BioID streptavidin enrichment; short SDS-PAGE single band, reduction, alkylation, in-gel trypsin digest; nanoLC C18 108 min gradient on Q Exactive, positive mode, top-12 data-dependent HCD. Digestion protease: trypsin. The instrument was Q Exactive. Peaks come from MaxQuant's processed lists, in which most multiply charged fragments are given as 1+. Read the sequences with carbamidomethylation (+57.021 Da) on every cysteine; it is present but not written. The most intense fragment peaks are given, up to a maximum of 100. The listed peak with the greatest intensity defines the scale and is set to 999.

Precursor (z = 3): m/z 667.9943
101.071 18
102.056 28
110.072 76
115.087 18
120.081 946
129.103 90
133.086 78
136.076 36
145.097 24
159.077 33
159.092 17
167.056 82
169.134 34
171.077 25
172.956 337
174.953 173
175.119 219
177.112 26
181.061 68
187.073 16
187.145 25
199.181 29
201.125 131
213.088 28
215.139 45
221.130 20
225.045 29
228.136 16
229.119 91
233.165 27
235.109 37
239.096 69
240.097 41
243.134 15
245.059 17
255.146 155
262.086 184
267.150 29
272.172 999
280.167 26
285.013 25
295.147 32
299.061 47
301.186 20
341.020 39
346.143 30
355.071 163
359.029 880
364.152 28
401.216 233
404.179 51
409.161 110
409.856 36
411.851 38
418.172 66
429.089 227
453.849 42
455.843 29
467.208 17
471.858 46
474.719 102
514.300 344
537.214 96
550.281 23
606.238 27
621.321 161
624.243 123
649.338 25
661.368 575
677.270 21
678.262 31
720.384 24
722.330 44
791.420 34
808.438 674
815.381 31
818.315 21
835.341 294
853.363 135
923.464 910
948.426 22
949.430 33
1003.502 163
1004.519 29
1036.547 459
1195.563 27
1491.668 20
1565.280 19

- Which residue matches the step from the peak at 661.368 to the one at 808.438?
  Gap 147.070: phenylalanine (F), residue mass 147.068.

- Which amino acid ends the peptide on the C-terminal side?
  That is arginine (R).

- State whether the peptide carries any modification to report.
  Yes. What should be reported: oxidation on M2.

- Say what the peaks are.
  175.119: y1 +R, 272.172: y2 +P, 401.216: y3 +E, 514.300: y4 +L, 661.368: y5 +F, 808.438: y6 +F, 923.464: y7 +D, 1036.547: y8 +L, 262.086: b2 +NM[+15.9949], 537.214: b4 +FQ, 624.243: b5 +S, 255.146: y2-NH3, 245.059: b2-NH3, 606.238: b5-H2O, 677.270: b6-H2O, 678.262: b6-NH3, 835.341: b8-H2O, 948.426: b9-H2O, 159.077: internal SA, 187.145: internal TI-CO, 201.125: internal LD-CO, 215.139: internal TI, 229.119: internal LD, 243.134: internal LE, 101.071: imm(Q), 102.056: imm(E), 120.081: imm(F)

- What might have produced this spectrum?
  NM[+15.9949]FQSAGTILDFFLEPR
Confidence: confident, 99%
Next best: nothing close

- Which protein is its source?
  RNA-binding protein, putative (30M24.225, Q586R7), residues 143 to 159.

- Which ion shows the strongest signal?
  Assignment for m/z 272.172: y2, i.e. the last 2 residues (PR), charge 1+.